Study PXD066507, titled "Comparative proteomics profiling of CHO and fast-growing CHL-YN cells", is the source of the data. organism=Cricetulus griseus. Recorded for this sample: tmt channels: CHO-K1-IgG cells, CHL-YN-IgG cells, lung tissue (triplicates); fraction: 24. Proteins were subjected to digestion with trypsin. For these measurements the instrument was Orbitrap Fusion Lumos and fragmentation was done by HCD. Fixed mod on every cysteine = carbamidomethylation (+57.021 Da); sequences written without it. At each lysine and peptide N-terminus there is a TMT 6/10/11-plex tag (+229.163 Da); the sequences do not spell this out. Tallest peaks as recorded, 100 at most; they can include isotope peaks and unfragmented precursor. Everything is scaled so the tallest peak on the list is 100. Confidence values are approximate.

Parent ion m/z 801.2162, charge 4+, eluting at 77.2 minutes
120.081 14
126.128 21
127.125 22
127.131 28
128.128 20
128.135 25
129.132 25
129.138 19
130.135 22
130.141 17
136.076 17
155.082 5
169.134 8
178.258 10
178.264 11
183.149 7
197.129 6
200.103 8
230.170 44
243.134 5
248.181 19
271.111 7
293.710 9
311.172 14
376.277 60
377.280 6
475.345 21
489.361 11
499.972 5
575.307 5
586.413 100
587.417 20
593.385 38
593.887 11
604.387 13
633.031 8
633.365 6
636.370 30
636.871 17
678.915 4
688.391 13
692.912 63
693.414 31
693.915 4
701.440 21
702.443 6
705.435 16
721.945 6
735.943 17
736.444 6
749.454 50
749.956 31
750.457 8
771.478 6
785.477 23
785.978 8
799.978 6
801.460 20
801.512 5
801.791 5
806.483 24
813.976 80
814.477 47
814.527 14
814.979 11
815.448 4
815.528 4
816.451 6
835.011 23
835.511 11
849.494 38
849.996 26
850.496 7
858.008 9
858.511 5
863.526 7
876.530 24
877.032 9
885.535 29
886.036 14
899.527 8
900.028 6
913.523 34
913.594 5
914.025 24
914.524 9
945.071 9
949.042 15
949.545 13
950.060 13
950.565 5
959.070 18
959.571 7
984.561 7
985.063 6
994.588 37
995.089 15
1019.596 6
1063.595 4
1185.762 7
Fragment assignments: y1 376.277 | y2 489.361 | y3 586.413 | y3++ 293.710 | y4 701.440 | y5 814.527 | y6 913.594 | b10++ 636.370 | b11++ 692.912 | b12++ 749.454 | b13++ 813.976 | b14++ 849.494 | b15++ 913.523 | b16++ 949.042 | b17++ 984.561 | b19++ 1063.595 | internal PG 155.082 | internal AQ 200.103 | internal EL 243.134 | imm F 120.081 | imm Y 136.076 | whole tag 230.170 | tag reporter 126.128 | tag reporter 127.125 | tag reporter 127.131 | tag reporter 128.128 | tag reporter 128.135 | tag reporter 129.132 | tag reporter 129.138 | tag reporter 130.135 | tag reporter 130.141 | y1 M+1 377.280 | y3 M+1 587.417 | b10++ M+1 636.871 | b11++ M+1 693.414 | b11++ M+2 693.915 | y4 M+1 702.443 | b12++ M+1 749.956 | b12++ M+2 750.457 | b13++ M+1 814.477 | b13++ M+2 814.979 | y5 M+1 815.528 | b14++ M+1 849.996 | b14++ M+2 850.496 | b15++ M+1 914.025 | b15++ M+2 914.524 | b16++ M+1 949.545 | b17++ M+1 985.063
Peptide candidates:
1) GIIRPGTAFELLEAQAATGYVIDPIK, very strong, 99%
Molecular formula: C142[13C]8H243N33[15N]2O41; Monoisotopic mass: 3200.8215 Da; Matched intensity: 64%; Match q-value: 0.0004